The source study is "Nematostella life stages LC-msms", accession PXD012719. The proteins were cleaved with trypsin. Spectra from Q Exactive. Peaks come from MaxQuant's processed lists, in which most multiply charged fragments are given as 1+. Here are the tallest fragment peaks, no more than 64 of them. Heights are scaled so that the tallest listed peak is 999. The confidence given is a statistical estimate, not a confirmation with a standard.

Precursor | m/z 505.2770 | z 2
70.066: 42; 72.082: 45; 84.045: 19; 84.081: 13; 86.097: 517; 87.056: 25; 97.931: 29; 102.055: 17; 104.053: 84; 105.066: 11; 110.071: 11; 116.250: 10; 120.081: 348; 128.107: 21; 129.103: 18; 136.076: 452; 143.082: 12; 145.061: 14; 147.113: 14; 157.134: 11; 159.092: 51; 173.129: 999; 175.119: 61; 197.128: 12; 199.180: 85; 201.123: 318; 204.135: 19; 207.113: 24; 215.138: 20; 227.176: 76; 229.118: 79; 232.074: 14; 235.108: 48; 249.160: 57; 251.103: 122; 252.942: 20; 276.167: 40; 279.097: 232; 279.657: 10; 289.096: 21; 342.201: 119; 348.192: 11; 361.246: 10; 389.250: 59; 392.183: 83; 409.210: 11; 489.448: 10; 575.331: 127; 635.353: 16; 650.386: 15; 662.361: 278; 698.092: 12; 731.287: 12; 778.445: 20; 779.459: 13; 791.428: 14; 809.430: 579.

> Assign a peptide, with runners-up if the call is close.
SIFSWLTR (prob. 0.99)

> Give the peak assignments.
a(2)+ 173.129
y(6)+ 809.430
imm. L/I 86.097
imm. F 120.081
b(2)+ 201.123
y(5)+ 662.361
y(4)+ 575.331
y(1)+ 175.119
y(3)+ 389.250
imm. W 159.092
FS internal 235.108
y(2)+ 276.167
FS-CO internal 207.113
LT internal 215.138
LT-H2O internal 197.128
b(3)+ 348.192
y(4)-NH3++ 279.657

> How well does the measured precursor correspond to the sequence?
With a calculated m/z of 505.2769, the error comes to +0.2 ppm.

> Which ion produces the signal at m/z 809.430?
m/z 809.430 represents y(6)+, namely the last 6 residues (FSWLTR), charge 1+.

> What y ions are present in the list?
y1, y2, y3, y4, y5 and y6.

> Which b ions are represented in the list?
b2 and b3.